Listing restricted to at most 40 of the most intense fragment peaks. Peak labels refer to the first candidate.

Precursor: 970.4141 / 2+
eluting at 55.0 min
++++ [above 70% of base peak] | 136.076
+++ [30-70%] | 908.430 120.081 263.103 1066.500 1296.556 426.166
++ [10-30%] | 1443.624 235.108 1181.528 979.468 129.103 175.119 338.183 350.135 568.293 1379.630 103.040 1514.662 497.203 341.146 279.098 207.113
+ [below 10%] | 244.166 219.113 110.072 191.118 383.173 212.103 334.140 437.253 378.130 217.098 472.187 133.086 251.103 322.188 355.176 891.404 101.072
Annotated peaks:
| m/z | ion |
|---|---|
| 175.12 | y1 +R |
| 338.18 | y2 +Y |
| 437.25 | y3 +V |
| 568.29 | y4 +M |
| 908.43 | y7 +PNE |
| 979.47 | y8 +A |
| 1066.50 | y9 +S |
| 1181.53 | y10 +D |
| 1296.56 | y11 +D |
| 1443.62 | y12 +F |
| 1514.66 | y13 +A |
| 263.10 | b2 +FD |
| 426.17 | b3 +Y |
| 497.20 | b4 +A |
| 891.40 | y7-NH3 |
| 235.11 | a2 |
| 191.12 | int. AF-CO |
| 212.10 | int. PN |
| 219.11 | int. AF |
| 251.10 | int. DY-CO |
| 279.10 | int. DY |
| 334.14 | int. AFD |
| 341.15 | int. PNE |
| 350.14 | int. DYA |
| 378.13 | int. FDD |
| 472.19 | int. PNEM |
| 120.08 | immonium F |
| 136.08 | immonium Y |
Best candidate: FDYAFDDSAPNEMVYR
Estimated confidence: 99%
Molecular formula: C87H118N20O29S
Calculated monoisotopic mass: 1938.8094 Da
Share of listed intensity explained: 86%
Bond coverage: 12 of 15
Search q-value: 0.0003
Source protein: Kinesin-like protein KIF2A (KIF2A, O00139)
Residues: 276-291
Species: Homo sapiens
Observed mass: 1938.814 Da
Residues whose order the peaks leave open: F1-D2, P10-E12

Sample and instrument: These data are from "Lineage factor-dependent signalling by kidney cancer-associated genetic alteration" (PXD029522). This one is from Homo sapiens. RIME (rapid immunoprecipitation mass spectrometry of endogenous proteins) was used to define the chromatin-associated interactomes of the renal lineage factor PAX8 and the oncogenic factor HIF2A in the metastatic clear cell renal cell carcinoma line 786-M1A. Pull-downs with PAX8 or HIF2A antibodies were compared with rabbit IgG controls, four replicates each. Sample conditions: material: cells; health: clear cell renal cell carcinoma; treatment: anti-HIF2A pull-down. Protein cleavage by trypsin. Mass spectrometer Q Exactive, fragmentation HCD.